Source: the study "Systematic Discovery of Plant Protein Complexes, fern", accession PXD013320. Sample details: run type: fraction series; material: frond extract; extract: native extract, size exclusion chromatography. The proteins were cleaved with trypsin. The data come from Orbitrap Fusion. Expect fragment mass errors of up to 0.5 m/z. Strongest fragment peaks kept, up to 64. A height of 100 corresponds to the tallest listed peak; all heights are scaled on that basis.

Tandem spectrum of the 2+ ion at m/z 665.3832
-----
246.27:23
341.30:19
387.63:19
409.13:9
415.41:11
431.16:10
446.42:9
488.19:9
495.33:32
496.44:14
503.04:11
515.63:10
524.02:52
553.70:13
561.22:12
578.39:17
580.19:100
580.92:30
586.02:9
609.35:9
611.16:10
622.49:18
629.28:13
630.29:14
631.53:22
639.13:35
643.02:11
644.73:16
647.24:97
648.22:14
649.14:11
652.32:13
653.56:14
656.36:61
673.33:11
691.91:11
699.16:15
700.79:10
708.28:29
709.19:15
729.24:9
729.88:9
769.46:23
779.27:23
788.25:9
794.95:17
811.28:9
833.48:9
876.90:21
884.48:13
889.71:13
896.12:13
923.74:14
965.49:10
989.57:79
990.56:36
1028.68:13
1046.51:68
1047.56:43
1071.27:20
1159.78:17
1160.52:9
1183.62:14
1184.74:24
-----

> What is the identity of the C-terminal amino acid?
K, that is, lysine.

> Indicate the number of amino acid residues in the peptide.
Length: 12 residues.

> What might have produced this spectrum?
{"GLLGPIAFDWIK": "99%"}

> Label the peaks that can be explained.
446.42: y3
561.22: y4
708.28: y5
779.27: y6
989.57: y8
495.33: y8 2+
1046.51: y9
524.02: y9 2+
1159.78: y10
580.19: y10 2+
341.30: b4
622.49: b7
769.46: b8
884.48: b9
1183.62: b11
656.36: p-H2O 2+
709.19: y5 M+1
990.56: y8 M+1
1047.56: y9 M+1

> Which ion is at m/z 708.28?
That's y5 at m/z 708.28, in other words the last 5 residues (FDWIK), charge 1+.

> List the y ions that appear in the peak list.
y3, y4, y5, y6, y8, y9 and y10.